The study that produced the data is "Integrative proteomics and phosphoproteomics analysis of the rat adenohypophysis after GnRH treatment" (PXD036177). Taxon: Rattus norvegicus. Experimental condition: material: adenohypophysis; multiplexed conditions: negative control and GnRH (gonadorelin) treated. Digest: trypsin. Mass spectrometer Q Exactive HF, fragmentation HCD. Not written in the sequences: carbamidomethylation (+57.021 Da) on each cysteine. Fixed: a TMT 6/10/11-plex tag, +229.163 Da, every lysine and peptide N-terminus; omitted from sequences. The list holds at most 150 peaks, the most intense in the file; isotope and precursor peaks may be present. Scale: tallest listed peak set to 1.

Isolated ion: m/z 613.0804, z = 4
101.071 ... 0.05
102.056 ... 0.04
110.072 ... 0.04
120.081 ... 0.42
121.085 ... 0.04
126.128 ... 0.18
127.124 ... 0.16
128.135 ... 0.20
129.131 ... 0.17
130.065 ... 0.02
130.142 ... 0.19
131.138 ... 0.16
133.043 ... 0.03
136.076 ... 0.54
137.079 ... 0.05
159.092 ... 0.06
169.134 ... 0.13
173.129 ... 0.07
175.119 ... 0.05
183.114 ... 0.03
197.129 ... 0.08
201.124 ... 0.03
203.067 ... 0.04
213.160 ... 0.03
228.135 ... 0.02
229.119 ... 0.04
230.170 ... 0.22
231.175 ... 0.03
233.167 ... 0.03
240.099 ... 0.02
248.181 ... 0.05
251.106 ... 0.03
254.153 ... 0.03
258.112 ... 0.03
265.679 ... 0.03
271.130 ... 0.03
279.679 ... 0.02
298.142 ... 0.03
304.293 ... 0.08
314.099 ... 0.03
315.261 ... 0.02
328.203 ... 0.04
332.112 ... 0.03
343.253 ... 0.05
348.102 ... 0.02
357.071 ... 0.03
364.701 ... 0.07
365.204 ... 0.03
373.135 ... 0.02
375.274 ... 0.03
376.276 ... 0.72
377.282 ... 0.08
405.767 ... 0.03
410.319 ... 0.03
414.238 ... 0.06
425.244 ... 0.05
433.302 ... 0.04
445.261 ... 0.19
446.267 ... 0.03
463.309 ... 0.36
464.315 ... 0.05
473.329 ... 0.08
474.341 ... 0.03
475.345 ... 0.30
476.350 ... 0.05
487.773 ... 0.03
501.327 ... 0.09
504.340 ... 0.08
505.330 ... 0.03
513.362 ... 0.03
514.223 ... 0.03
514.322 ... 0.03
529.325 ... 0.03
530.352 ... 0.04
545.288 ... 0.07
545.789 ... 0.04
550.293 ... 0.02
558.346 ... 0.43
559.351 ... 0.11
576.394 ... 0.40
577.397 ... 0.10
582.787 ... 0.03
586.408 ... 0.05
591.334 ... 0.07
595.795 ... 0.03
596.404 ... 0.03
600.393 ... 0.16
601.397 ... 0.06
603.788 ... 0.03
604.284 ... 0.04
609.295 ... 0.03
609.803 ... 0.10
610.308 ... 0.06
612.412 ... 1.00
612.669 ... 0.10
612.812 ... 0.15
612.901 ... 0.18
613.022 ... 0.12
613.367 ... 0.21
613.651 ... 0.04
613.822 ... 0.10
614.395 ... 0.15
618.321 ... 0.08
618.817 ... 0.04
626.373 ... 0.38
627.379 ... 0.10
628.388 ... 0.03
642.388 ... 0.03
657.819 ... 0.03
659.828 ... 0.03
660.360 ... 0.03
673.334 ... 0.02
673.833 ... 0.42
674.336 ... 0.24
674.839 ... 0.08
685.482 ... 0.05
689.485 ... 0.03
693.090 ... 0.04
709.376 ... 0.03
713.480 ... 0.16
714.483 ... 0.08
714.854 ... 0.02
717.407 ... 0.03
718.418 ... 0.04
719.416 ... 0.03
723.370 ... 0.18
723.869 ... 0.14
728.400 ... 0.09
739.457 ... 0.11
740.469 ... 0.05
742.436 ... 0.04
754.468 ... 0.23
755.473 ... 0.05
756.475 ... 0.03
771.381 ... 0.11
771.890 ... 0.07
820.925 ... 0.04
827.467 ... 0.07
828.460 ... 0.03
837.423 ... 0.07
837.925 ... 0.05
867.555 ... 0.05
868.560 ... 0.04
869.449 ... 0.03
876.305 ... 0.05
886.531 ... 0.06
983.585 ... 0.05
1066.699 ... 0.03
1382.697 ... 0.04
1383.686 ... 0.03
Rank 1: NTLPVLDSDESYFLYSK
Confidence: firm
Alternatives: none close
Calculated monoisotopic mass: 2448.2830 Da; Error: +3.9 ppm; Intensity explained: 40%; Bond coverage: 9 of 16; Observed mass: 2448.292 Da
Fragment ions: E immonium (102.06), F immonium (120.08), F immonium iso1 (121.09), reporter ion (126.13), reporter ion (127.12), reporter ion (128.14), reporter ion (129.13), reporter ion (130.14), reporter ion (131.14), Y immonium (136.08), Y immonium iso1 (137.08), intact tag (230.17), intact tag iso1 (231.18), internal SDE-H2O (314.10), internal SDE (332.11), y1 (376.28), y1 iso1 (377.28), internal PVLD (425.24), b2 (445.26), b2 iso1 (446.27), y2 (463.31), y2 iso1 (464.32), a3 (530.35), b3 (558.35), b3 iso1 (559.35), y3 (626.37), y3 iso1 (627.38), y4 (739.46), b5 (754.47), b5 iso1 (755.47), b5 iso2 (756.48), b6 (867.56), b6 iso1 (868.56), y5 (886.53), b11-H2O (1382.70)